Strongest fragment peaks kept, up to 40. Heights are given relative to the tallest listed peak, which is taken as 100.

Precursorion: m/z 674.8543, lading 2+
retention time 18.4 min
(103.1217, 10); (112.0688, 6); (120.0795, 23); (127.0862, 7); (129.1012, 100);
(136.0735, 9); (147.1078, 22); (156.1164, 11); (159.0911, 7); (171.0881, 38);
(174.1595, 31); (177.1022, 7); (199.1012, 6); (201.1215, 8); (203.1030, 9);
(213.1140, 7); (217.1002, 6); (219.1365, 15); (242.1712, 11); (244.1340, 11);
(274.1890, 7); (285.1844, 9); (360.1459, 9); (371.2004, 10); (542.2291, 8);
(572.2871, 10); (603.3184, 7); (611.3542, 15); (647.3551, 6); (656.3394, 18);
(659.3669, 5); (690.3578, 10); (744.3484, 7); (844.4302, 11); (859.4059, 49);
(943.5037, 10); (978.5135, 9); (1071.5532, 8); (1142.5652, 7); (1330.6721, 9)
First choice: VRN[Deamidated]ATFPGVQMK
Confidence in the match: fair
Observed mass: 1347.694 Da
Labelled peaks: 120.0795 immonium F; 129.1012 y1-H2O; 371.2004 b3; 659.3669 y6; 690.3578 b6; 844.4302 b8; 943.5037 b9; 978.5135 y9; 1071.5532 b10

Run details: Proteolysis was carried out with trypsin.